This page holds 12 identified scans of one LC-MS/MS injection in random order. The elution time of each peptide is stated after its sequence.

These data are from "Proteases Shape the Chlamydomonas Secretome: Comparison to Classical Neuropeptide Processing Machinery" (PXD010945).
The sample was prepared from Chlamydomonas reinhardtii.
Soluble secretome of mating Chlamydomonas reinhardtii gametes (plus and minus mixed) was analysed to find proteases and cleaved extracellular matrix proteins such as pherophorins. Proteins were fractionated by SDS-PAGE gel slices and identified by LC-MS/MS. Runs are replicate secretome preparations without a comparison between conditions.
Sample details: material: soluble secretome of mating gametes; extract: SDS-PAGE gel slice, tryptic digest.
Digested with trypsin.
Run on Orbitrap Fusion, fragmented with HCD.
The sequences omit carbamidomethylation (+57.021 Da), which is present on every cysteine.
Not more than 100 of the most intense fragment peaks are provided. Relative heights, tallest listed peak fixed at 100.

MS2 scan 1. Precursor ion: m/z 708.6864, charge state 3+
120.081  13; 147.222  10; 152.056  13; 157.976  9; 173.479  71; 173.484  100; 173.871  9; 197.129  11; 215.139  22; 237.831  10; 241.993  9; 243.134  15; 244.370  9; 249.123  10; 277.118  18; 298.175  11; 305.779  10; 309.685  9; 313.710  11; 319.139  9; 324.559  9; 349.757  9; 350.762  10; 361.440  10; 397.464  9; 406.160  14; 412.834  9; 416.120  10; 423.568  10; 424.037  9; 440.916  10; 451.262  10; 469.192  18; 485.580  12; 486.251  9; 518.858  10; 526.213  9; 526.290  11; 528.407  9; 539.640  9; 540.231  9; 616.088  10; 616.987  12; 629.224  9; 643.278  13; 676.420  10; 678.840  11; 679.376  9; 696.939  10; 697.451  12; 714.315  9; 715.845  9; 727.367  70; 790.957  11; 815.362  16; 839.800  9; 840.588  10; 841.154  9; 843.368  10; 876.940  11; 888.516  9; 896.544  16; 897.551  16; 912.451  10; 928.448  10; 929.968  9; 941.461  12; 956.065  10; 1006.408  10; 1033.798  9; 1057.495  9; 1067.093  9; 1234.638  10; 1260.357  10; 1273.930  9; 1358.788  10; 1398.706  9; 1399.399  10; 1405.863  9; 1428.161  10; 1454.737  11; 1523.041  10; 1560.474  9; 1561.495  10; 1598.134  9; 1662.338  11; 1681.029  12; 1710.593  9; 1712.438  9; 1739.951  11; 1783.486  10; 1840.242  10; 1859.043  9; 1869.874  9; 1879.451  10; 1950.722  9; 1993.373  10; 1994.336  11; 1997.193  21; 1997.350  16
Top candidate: ELEDAIPSIVELTAHSEDR (near certain)
Fragment ions:
y5 643.278
y6 +A 714.315
y7 +T 815.362
y8 +L 928.448
y9 +E 1057.495
y12²⁺ +SIV 678.840
y13²⁺ +P 727.367
y16²⁺ +DAI 876.940
y17²⁺ +E 941.461
b2 +EL 243.134
b4-H2O 469.192
b5-H2O 540.231
a2 215.139
Recorded at 107.3 min

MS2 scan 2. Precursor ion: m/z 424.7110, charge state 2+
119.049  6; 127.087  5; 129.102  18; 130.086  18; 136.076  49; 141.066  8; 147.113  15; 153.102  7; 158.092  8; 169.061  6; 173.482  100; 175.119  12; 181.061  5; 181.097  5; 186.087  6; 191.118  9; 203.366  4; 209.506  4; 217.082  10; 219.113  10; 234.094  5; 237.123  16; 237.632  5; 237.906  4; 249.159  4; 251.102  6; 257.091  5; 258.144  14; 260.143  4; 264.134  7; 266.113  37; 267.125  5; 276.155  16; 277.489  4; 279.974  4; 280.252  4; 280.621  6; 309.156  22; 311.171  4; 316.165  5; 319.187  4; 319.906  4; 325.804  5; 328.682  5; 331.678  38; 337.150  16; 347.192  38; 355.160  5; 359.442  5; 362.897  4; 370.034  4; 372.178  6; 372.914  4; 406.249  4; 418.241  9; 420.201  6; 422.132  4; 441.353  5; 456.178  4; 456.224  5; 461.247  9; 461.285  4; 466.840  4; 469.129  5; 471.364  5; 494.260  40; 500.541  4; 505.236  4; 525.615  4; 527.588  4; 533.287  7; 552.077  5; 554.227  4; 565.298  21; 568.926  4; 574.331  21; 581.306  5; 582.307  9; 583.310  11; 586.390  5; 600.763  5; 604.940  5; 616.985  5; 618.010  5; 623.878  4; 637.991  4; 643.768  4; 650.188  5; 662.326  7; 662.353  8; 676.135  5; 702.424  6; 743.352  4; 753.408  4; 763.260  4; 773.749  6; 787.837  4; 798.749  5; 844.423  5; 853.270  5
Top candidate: EGPAFAEK (near certain)
Fragment ions:
y1 +K 147.113
y2 +E 276.155
y3 +A 347.192
y4 +F 494.260
y5 +A 565.298
y6 +P 662.353
y6²⁺ 331.678
b4 355.160
y1-H2O 129.102
y1-NH3 130.086
y2-H2O 258.144
b2-H2O 169.061
b3-H2O 266.113
b4-H2O 337.150
int PAF 316.165
Recorded at 32.8 min

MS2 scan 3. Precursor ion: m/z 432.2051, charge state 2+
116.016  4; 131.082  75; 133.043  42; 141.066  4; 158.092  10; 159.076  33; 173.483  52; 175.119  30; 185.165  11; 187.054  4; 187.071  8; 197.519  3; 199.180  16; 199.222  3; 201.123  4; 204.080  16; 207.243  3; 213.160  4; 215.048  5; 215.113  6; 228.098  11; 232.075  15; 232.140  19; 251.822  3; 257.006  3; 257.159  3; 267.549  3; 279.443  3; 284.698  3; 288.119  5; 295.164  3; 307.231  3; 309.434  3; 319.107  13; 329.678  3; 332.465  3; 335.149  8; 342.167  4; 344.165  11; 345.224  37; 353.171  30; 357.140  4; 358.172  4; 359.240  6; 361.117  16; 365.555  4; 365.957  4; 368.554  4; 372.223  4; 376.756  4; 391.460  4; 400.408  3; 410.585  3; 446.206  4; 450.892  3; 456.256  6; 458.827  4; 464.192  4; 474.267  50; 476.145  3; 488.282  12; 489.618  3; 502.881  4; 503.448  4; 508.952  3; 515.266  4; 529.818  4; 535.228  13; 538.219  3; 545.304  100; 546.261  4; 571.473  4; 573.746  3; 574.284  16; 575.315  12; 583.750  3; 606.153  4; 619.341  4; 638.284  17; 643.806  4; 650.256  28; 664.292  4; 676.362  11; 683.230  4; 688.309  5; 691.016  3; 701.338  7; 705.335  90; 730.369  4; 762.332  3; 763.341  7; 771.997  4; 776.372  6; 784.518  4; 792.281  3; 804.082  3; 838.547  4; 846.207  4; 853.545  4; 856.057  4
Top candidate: SACAELGR (near certain)
Fragment ions:
y1 +R 175.119
y2 +G 232.140
y3 +L 345.224
y4 +E 474.267
y5 +A 545.304
y6 +C 705.335
y6²⁺ 353.171
y7 +A 776.372
b2 +SA 159.076
b3 +C 319.107
y1-NH3 158.092
y2-NH3 215.113
y4-H2O 456.256
y6-NH3 688.309
y6-H2O²⁺ 344.165
b2-H2O 141.066
a2 131.082
int AC-CO 204.080
int AC 232.075
int CAE 361.117
immonium C(cam) 133.043
Recorded at 23.7 min

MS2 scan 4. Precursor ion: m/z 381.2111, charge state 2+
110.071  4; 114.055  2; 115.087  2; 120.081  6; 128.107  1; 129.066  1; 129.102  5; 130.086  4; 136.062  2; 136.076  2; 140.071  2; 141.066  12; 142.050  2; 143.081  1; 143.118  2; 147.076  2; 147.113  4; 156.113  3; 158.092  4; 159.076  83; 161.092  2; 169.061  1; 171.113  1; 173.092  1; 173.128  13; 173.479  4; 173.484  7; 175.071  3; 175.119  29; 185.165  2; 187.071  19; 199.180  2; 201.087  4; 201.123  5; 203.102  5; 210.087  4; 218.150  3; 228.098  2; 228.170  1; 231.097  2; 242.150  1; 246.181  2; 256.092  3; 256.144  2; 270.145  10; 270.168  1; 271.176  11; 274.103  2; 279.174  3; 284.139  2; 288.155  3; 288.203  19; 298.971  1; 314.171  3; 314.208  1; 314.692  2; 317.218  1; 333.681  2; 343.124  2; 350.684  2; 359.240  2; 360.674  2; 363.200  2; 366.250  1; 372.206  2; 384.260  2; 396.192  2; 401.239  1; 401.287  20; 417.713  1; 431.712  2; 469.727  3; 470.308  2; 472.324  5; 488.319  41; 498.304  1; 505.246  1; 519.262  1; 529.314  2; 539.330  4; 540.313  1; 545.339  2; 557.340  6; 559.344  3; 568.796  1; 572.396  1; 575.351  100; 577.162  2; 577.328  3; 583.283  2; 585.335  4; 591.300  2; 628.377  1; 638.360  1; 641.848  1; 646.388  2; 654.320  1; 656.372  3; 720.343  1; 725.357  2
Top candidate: DASSLIR (near certain)
Fragment ions:
y1 +R 175.119
y2 +I 288.203
y3 +L 401.287
y4 +S 488.319
y5 +S 575.351
y6 +A 646.388
b2 +DA 187.071
b3 +S 274.103
y1-NH3 158.092
y2-NH3 271.176
y3-NH3 384.260
y4-H2O 470.308
y5-H2O 557.340
y5-H2O²⁺ 279.174
y6-H2O 628.377
y6-H2O²⁺ 314.692
b2-H2O 169.061
b3-H2O 256.092
b4-H2O 343.124
a2 159.076
parent-H2O²⁺ 372.206
int SS-CO 147.076
int SL-CO 173.128
int SS 175.071
int SL 201.123
int SSL-H2O 270.145
int SSL 288.155
int SLI 314.208
int SSLI 401.239
Recorded at 43.2 min

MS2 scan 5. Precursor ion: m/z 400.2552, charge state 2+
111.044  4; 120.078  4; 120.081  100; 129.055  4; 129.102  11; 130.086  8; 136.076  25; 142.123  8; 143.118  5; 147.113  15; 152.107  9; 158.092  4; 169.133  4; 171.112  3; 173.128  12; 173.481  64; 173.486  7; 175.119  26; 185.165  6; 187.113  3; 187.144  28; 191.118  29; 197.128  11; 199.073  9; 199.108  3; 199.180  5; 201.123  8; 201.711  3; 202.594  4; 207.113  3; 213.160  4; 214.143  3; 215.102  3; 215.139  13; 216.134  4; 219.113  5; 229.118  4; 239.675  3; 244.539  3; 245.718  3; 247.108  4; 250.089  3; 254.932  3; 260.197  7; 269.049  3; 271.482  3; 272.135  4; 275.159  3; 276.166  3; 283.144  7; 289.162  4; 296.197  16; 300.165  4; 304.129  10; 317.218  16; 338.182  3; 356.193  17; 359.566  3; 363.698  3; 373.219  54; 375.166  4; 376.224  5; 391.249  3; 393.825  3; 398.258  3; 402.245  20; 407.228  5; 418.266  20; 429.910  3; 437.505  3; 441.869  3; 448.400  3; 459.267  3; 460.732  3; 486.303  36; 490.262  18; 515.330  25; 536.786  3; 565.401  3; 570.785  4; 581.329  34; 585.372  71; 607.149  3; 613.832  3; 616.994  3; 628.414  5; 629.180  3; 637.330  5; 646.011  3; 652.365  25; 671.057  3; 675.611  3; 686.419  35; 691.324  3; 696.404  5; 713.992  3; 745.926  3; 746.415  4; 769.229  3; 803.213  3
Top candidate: LTVLPTR (near certain)
Fragment ions:
y1 +R 175.119
y2 +T 276.166
y3 +P 373.219
y4 +L 486.303
y5 +V 585.372
y6 +T 686.419
b2 +LT 215.139
y1-NH3 158.092
y3-NH3 356.193
b2-H2O 197.128
b3-H2O 296.197
a2 187.144
parent-H2O²⁺ 391.249
Likely interfering peptide: FAYTGLK (2+), giving y1 147.113, b2 219.113, y2 260.197, y3 317.218, y4 418.266, y5 581.329, y6 652.365
Recorded at 55.1 min

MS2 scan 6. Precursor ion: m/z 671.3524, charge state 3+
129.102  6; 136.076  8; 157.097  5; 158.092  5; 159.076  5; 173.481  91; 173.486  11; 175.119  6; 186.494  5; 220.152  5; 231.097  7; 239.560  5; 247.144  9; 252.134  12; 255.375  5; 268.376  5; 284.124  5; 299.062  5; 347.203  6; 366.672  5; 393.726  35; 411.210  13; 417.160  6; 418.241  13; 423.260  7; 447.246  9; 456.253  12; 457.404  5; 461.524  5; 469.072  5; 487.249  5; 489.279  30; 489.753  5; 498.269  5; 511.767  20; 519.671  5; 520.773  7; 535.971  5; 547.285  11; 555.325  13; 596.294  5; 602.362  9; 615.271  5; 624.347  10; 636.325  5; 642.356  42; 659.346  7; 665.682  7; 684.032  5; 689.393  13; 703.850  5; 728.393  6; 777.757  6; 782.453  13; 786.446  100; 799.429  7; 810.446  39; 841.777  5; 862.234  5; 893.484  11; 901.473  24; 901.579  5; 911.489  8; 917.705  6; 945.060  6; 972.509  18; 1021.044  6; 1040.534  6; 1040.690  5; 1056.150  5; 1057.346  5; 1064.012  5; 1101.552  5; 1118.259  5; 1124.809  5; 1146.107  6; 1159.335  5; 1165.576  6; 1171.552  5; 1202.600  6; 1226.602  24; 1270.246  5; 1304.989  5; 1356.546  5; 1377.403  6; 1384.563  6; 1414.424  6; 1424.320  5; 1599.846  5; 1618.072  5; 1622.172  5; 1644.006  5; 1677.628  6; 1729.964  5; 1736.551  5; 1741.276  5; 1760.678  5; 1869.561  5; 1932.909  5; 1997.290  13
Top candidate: RVAEVSPATEADPSIAAATR (near certain)
Fragment ions:
y1 +R 175.119
y3 +AT 347.203
y4 +A 418.241
y5 +A 489.279
y6 +I 602.362
y7 +S 689.393
y8 +P 786.446
y8²⁺ 393.726
y9 +D 901.473
y10 +A 972.509
y11 +E 1101.552
y12 +T 1202.600
b4 456.253
b5 +V 555.325
b6 +S 642.356
b8 +PA 810.446
b9 +T 911.489
b10 +E 1040.534
b10²⁺ 520.773
b12 +AD 1226.602
y1-NH3 158.092
b6-H2O 624.347
b9-H2O 893.484
b9-H2O²⁺ 447.246
b10-H2O²⁺ 511.767
b11-H2O²⁺ 547.285
a8 782.453
parent-NH3³⁺ 665.682
int TE 231.097
int ADP 284.124
int TEAD 417.160
Recorded at 59.1 min

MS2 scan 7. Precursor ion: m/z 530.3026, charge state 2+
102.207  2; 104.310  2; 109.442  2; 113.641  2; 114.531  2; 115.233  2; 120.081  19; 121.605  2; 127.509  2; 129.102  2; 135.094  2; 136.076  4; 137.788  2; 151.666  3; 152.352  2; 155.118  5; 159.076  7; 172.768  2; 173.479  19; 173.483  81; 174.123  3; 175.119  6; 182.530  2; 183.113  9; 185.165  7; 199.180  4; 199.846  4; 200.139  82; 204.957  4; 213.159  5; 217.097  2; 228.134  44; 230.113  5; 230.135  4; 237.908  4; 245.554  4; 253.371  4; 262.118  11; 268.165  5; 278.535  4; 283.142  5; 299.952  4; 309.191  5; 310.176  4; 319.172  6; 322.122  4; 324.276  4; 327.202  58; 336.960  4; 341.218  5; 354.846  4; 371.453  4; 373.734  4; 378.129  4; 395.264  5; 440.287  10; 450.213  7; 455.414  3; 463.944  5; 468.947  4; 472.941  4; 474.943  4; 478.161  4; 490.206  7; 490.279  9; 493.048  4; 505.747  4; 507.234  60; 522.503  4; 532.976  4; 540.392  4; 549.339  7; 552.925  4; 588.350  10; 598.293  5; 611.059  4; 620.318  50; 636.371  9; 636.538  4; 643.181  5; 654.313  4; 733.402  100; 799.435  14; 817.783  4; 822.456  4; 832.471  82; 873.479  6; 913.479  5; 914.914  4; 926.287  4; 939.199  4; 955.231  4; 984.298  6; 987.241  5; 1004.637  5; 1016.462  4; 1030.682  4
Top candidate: NLVLIGMGSR (near certain)
Fragment ions:
y1 +R 175.119
y3 +GS 319.172
y4 +M 450.213
y5 +G 507.234
y6 +I 620.318
y7 +L 733.402
y8 +V 832.471
b2 +NL 228.134
b3 +V 327.202
b4 +L 440.287
y5-NH3 490.206
b3-H2O 309.191
b3-NH3 310.176
a2 200.139
int LV-CO 185.165
int LV 213.159
Recorded at 84.5 min

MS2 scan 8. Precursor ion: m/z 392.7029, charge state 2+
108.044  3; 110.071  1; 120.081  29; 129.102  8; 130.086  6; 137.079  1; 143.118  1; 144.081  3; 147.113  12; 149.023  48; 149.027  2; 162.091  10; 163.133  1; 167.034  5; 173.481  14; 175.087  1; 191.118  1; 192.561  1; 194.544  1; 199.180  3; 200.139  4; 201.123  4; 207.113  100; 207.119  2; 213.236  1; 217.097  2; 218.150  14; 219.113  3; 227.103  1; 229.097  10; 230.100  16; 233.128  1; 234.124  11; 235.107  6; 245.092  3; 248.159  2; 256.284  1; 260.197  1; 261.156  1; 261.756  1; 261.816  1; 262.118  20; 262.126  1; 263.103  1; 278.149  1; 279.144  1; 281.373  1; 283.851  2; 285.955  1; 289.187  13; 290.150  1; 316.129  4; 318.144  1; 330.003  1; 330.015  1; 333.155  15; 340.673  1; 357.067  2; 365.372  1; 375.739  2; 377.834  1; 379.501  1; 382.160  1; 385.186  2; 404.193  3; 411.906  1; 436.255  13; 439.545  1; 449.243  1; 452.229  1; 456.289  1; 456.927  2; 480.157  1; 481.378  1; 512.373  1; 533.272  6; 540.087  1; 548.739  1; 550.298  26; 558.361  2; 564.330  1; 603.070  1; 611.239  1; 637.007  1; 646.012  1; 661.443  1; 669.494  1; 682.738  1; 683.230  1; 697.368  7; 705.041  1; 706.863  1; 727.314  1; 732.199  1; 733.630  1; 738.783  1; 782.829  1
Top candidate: SFNFAAK (near certain)
Fragment ions:
y1 +K 147.113
y2 +A 218.150
y3 +A 289.187
y4 +F 436.255
y5 +N 550.298
y6 +F 697.368
b2 +SF 235.107
y1-H2O 129.102
y1-NH3 130.086
y2-H2O 200.139
y2-NH3 201.123
y5-NH3 533.272
y6-NH3²⁺ 340.673
b2-H2O 217.097
a2 207.113
int FA-CO 191.118
int FA 219.113
int FN-CO 234.124
int FN 262.118
int FAA 290.150
int NFA 333.155
int NFAA 404.193
immonium F 120.081
Recorded at 52.5 min

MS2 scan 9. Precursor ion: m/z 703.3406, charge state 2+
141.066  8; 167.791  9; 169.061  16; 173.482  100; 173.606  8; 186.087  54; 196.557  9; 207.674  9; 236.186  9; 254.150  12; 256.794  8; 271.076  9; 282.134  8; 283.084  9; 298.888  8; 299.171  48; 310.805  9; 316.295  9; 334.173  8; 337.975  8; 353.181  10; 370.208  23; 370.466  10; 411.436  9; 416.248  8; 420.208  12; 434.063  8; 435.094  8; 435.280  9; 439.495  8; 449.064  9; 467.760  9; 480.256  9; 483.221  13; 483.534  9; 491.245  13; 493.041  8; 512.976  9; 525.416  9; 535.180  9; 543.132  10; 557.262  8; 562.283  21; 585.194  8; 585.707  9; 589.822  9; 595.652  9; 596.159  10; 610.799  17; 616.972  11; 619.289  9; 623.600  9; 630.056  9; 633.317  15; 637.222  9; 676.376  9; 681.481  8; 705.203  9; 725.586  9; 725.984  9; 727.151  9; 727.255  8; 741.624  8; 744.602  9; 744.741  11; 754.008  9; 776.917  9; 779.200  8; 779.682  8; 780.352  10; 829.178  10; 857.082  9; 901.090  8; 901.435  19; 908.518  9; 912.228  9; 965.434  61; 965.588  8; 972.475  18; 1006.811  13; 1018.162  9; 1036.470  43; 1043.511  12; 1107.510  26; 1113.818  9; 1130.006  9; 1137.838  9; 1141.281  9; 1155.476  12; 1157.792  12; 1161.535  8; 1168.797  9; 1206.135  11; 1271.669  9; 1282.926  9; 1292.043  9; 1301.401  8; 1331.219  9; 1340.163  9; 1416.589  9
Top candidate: ANLAAGQM(ox)AAAGSEK (near certain)
Fragment ions:
y4 420.208
y5 +A 491.245
y6 +A 562.283
y7 +A 633.317
y8 +M(ox) 780.352
y10 +GQ 965.434
y10²⁺ 483.221
y11 +A 1036.470
y12 +A 1107.510
y13²⁺ +L 610.799
b2 +AN 186.087
b3 +L 299.171
b4 +A 370.208
y10-CH4SO 901.435
y11-CH4SO 972.475
y12-CH4SO 1043.511
b2-NH3 169.061
b4-NH3 353.181
b6-H2O 480.256
Recorded at 27.6 min

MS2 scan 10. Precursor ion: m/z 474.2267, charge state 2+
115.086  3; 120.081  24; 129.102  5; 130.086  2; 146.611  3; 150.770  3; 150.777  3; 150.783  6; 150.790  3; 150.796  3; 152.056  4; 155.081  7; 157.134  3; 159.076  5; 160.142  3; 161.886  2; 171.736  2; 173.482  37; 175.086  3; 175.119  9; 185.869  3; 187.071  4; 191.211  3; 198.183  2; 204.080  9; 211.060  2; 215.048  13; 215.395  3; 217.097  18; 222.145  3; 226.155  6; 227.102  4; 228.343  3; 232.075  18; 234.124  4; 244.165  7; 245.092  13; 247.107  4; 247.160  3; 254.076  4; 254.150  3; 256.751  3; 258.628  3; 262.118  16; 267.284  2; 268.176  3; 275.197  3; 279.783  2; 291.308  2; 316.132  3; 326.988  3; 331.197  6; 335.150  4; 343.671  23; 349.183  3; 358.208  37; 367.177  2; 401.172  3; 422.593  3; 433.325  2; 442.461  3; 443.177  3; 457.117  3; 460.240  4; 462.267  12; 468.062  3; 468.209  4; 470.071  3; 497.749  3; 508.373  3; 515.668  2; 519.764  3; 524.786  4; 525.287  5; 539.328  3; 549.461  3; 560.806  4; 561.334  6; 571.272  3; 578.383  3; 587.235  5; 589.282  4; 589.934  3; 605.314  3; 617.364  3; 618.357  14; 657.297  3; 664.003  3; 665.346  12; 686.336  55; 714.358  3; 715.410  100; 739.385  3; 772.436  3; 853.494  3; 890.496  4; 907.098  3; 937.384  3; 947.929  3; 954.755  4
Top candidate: FNPEESPK (near certain)
Fragment ions:
y2 +PK 244.165
y3 +S 331.197
y4 +E 460.240
y5 +E 589.282
y6 +P 686.336
y6²⁺ 343.671
b2 +FN 262.118
y1-H2O 129.102
y1-NH3 130.086
y2-H2O 226.155
y5-H2O 571.272
b2-NH3 245.092
a2 234.124
int PEES 443.177
immonium F 120.081
Likely interfering peptide: ACPGVISSR (2+), giving y1 175.119, b2 232.075, y3 349.183, y4 462.267, y5 561.334, y6 618.357, y7 715.410
Recorded at 30.0 min

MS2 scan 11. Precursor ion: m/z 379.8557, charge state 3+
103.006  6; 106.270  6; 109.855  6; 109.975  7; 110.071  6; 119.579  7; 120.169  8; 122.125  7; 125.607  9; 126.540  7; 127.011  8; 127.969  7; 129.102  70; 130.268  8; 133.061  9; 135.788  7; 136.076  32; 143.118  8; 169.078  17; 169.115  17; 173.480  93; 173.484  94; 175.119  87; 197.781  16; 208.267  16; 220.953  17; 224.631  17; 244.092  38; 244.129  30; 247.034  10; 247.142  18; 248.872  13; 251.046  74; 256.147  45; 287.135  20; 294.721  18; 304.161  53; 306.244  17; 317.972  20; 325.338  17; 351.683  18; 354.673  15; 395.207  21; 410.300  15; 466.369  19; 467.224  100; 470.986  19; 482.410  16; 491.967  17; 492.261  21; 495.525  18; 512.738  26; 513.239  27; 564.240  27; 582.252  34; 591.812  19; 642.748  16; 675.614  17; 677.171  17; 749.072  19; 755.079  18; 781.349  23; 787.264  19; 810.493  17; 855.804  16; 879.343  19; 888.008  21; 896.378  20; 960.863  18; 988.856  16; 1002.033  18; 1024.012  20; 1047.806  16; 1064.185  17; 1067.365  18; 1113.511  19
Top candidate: LKDQADYER (near certain)
Fragment ions:
y1 +R 175.119
y2 +E 304.161
y3 +Y 467.224
y4 +D 582.252
y6 +QA 781.349
y7 +D 896.378
y8²⁺ +K 512.738
y2-NH3 287.135
y4-H2O 564.240
y7-NH3 879.343
immonium Y 136.076
y8²⁺ M+1 513.239
Recorded at 19.1 min

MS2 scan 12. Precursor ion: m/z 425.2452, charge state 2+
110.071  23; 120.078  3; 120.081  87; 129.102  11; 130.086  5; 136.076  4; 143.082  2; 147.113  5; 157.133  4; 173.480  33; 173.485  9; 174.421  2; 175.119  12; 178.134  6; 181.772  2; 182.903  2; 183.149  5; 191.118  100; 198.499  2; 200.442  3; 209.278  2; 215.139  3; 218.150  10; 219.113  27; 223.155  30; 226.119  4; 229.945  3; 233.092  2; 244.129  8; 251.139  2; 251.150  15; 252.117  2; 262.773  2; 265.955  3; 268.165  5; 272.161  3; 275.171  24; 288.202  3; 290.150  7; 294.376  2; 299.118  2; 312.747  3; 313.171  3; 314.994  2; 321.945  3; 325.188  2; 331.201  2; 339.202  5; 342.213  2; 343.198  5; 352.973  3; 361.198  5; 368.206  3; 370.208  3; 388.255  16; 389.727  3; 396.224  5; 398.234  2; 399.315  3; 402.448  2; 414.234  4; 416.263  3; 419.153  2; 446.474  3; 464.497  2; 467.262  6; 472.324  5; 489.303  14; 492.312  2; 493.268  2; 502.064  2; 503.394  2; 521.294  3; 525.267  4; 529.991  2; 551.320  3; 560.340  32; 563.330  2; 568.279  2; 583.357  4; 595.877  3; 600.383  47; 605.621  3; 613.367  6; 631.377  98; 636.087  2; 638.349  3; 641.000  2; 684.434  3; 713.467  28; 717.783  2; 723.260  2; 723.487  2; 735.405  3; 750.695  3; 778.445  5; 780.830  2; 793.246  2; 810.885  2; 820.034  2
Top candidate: AFAATLGAK (very likely)
Fragment ions:
y1 +K 147.113
y2 +A 218.150
y3 +G 275.171
y4 +L 388.255
y5 +T 489.303
y6 +A 560.340
y7 +A 631.377
y8 +F 778.445
y8²⁺ 389.727
b2 +AF 219.113
b3 +A 290.150
y1-H2O 129.102
y1-NH3 130.086
y6-NH3²⁺ 272.161
y7-H2O 613.367
a2 191.118
int AA 143.082
int TL 215.139
int AAT-H2O 226.119
int AAT 244.129
int ATLG 343.198
immonium F 120.081
Recorded at 49.9 min